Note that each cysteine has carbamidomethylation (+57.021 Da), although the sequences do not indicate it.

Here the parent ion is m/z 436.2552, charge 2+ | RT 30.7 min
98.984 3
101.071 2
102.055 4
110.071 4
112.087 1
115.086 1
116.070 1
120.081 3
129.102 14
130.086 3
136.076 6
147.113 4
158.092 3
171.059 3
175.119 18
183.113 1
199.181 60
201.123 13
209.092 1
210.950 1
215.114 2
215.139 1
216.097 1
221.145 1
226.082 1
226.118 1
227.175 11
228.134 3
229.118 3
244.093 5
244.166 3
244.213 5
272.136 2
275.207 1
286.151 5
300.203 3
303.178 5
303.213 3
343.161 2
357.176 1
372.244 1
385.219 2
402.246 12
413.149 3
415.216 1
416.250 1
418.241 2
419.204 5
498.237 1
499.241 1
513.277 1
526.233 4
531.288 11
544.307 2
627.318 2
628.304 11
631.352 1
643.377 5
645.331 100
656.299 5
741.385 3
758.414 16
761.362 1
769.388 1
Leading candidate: LINEVQR
Match confidence: 0.99
Modified residues: none
Chemical formula: C37H66N12O12
Mass error: +4.0 ppm
Explained intensity: 74%
Cleavages seen: 6 of 6
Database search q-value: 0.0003
Protein: 19S cap proteasome S2 subunit (EHI_198010, C4MB71)
Species: Entamoeba histolytica
Stretches of unproven order: none
Labelled peaks:
98.984 3 ?
101.071 2 immonium Q
102.055 4 immonium E
110.071 4 ?
112.087 1 immonium R-NH3
115.086 1 ?
116.070 1 ?
120.081 3 ?
129.102 14 ?
130.086 3 ?
136.076 6 ?
147.113 4 ?
158.092 3 y1-NH3
171.059 3 ?
175.119 18 y1
183.113 1 ?
199.181 60 a2
201.123 13 internal-EV-CO
209.092 1 ?
210.950 1 ?
215.114 2 ?
215.139 1 ?
216.097 1 internal-NE-CO
221.145 1 ?
226.082 1 internal-NE-H2O
226.118 1 ?
227.175 11 b2
228.134 3 internal-IN
229.118 3 internal-EV
244.093 5 internal-NE
244.166 3 ?
244.213 5 ?
272.136 2 ?
275.207 1 ?
286.151 5 y2-NH3
300.203 3 ?
303.178 5 y2
303.213 3 ?
343.161 2 internal-NEV
357.176 1 internal-INE
372.244 1 ?
385.219 2 y3-NH3
402.246 12 y3
413.149 3 ?
415.216 1 ?
416.250 1 ?
418.241 2 ?
419.204 5 ?
498.237 1 ?
499.241 1 ?
513.277 1 y4-H2O
526.233 4 ?
531.288 11 y4
544.307 2 ?
627.318 2 y5-H2O
628.304 11 y5-NH3
631.352 1 ?
643.377 5 ?
645.331 100 y5
656.299 5 ?
741.385 3 y6-NH3
758.414 16 y6
761.362 1 ?
769.388 1 ?

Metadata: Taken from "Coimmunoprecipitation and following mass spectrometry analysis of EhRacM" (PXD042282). Organism of origin: Entamoeba histolytica HM-1:IMSS. The sample: strain: HM-1:IMSS; material: trophozoites; genotype: HA-EhRacM overexpression; treatment: DSP crosslinking; medium: BIS medium; extract: anti-HA co-immunoprecipitation eluate. The digest was prepared with trypsin. MS/MS acquired on Orbitrap Fusion Lumos.